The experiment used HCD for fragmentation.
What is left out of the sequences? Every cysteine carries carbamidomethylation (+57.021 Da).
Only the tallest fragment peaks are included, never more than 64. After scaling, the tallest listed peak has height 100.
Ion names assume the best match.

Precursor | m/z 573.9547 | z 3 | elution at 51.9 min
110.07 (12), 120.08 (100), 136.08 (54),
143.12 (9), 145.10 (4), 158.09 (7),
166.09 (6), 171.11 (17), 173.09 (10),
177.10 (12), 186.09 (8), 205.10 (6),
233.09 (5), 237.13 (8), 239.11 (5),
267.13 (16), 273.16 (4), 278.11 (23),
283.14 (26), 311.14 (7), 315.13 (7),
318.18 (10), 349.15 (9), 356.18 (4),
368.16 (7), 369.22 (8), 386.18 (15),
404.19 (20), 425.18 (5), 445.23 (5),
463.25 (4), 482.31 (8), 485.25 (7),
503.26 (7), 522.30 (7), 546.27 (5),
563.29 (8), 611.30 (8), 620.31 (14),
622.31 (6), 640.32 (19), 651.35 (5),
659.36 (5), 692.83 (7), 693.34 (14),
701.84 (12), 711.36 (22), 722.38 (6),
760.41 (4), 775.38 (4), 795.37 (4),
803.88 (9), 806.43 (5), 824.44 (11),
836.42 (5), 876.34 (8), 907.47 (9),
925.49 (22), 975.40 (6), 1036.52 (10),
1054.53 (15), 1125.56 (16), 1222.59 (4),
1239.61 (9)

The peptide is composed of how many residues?
A total of 15 residues.

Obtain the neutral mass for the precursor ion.
The calculation (m/z − 1.00728) × 3 returns 1718.842 Da.

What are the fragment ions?
mz,ion
166.09,y1+
267.13,y2+
404.19,y3+
503.26,y4+
640.32,y5+
711.36,y6+
356.18,y6++
824.44,y7+
925.49,y8+
463.25,y8++
1054.53,y9+
1125.56,y10+
563.29,y10++
1239.61,y11+
620.31,y11++
701.84,y12++
775.38,y13++
803.88,y14++
171.11,b2+
318.18,b3+
795.37,b7+
386.18,y3-H2O+
485.25,y4-H2O+
622.31,y5-H2O+
806.43,y7-H2O+
907.47,y8-H2O+
1036.52,y9-H2O+
611.30,y11-H2O++
692.83,y12-H2O++
143.12,a2+
158.09,internal NA-CO
177.10,internal GF-CO
186.09,internal NA
205.10,internal GF
237.13,internal HV
239.11,internal HT
278.11,internal YN
283.14,internal FY-CO
311.14,internal FY
315.13,internal NAE
349.15,internal YNA
368.16,internal GFY
425.18,internal FYN
445.23,internal AHVH
110.07,imm. H
120.08,imm. F
136.08,imm. Y

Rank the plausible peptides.
LGFYNAETLAHVHTF - confident

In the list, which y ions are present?
y1, y2, y3, y4, y5, y6, y7, y8, y9, y10, y11, y12, y13 and y14.